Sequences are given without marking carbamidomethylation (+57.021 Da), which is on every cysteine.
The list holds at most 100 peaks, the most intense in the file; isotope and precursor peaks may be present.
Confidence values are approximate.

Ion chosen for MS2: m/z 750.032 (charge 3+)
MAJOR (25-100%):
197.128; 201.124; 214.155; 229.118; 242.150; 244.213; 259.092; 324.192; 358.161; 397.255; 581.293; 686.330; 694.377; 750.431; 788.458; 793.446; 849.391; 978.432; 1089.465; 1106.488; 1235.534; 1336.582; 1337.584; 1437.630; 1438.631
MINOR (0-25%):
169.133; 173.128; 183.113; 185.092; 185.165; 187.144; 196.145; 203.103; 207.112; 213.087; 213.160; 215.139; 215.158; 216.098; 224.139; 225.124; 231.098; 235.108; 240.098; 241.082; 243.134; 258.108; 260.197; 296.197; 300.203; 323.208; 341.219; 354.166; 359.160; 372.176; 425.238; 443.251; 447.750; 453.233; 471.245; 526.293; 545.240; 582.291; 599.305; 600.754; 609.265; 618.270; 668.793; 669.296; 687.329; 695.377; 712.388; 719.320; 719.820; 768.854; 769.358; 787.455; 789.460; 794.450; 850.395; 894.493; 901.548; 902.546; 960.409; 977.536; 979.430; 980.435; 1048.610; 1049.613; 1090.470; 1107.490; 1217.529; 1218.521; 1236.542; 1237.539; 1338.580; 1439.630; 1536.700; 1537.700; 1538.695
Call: QIVEEIVTTEQEYCEHLK
Estimated confidence: 99%
Modifications: only the fixed ones
Formula: C97H154N24O35S
Backbone bonds with an ion: 14 of 17
Protein's organism: Entamoeba histolytica
Observed mass: 2247.074 Da
Identified fragments: a2 at 214.155 | y11 at 1437.630 | y6 at 849.391 | y7 at 978.432 | b6-H2O at 694.377 | internal-EE at 259.092 | y8 at 1106.488 | y11 isotope at 1438.631 | internal-VE at 229.118 | internal-VEE at 358.161 | y10 at 1336.582 | b2 at 242.150 | y5 at 686.330 | y9 at 1235.534 | b5-H2O at 581.293 | y8-NH3 at 1089.465 | y10 isotope at 1337.584 | internal-VT at 201.124 | b3-NH3 at 324.192 | b7-H2O at 793.446 | y3 at 397.255 | y9 isotope at 1236.542 | y6 isotope at 850.395 | y12 at 1536.700 | y7 isotope at 979.430 | internal-IVEE at 471.245 | y12 isotope at 1537.700 | y8 isotope at 1107.490 | y11 2nd isotope at 1439.630 | internal-TE at 231.098 | internal-EI-CO at 215.139 | y2 at 260.197 | b6-H2O isotope at 695.377 | internal-EI at 243.134 | y8-NH3 isotope at 1090.470 | internal-TT-H2O at 185.092 | y11++ at 719.320 | internal-EEI at 372.176 | b2-H2O at 224.139 | b6 at 712.388 | b5-H2O isotope at 582.291 | y12++ at 768.854 | b4-NH3 at 453.233 | internal-IV-CO at 185.165 | y4 at 526.293 | y11++ isotope at 719.820 | internal-TT at 203.103 | y10 2nd isotope at 1338.580 | internal-VT-CO at 173.128 | b5 at 599.305 | internal-VT-H2O at 183.113 | b3 at 341.219 | internal-EQ at 258.108 | internal-EQ-H2O at 240.098 | b7-H2O isotope at 794.450 | internal-IV at 213.160 | internal-EE-H2O at 241.082 | internal-EIVT at 443.251 | b2-NH3 at 225.124 | y5 isotope at 687.329 | internal-EEI-H2O at 354.166 | a2 isotope at 215.158 | y8-NH3++ at 545.240 | y9 2nd isotope at 1237.539 | y12++ isotope at 769.358 | y5-NH3 at 669.296 | y9-H2O++ at 609.265 | y10++ at 668.793 | y7 2nd isotope at 980.435 | b8-H2O at 894.493 | b3-H2O at 323.208 | y12 2nd isotope at 1538.695 | internal-TE-H2O at 213.087 | y9-H2O at 1217.529 | y9++ at 618.270

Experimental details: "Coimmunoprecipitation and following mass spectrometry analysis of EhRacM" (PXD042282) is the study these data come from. Sample species: Entamoeba histolytica HM-1:IMSS. Digestion: trypsin. Acquisition instrument: Orbitrap Fusion Lumos.